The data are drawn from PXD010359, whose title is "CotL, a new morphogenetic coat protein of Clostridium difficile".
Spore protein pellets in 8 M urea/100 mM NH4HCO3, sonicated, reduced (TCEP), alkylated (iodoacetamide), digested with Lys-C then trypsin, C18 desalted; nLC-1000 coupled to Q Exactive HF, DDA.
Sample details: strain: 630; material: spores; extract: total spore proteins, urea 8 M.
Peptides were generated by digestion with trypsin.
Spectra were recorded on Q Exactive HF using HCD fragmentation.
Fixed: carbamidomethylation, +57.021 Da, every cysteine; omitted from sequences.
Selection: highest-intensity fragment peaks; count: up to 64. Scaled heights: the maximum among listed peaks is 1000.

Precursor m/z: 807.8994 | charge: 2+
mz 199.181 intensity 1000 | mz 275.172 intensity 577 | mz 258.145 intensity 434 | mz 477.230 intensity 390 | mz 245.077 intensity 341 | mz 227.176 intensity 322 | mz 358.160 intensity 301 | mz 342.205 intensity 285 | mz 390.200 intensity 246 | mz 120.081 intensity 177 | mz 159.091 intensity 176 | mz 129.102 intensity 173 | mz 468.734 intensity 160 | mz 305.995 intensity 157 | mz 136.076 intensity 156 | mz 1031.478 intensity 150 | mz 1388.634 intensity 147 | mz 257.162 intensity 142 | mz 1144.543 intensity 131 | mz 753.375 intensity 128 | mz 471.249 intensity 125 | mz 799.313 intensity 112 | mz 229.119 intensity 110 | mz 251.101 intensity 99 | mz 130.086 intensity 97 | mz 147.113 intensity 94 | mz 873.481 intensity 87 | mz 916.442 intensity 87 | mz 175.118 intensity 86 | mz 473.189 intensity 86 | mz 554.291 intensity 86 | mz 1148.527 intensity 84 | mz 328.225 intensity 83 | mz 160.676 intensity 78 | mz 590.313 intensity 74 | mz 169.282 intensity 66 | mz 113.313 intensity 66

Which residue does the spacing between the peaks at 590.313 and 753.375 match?
The two peaks differ by 163.062; this matches tyrosine (Y), residue mass 163.063.

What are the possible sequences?
* LIDEIDYYLSN[Deamidated]QK, 0.99

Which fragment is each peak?
ion	m/z
y(1)-H2O	129.102
y(1)-NH3	130.086
immonium Y	136.076
y(1)	147.113
a(2)	199.181
b(2)	227.176
internal ID	229.119
internal DE	245.077
y(2)-H2O	257.162
y(2)-NH3	258.145
y(2)	275.172
b(3)	342.205
internal IDE	358.160
y(3)	390.200
b(4)	471.249
internal DEID	473.189
y(4)	477.230
y(5)	590.313
y(6)	753.375
y(7)	916.442
y(8)	1031.478
y(9)	1144.543
y(11)	1388.634

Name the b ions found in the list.
b2, b3 and b4.

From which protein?
Radical SAM superfamily lipoprotein (CD630_22270, Q186B3), residues 264 to 276.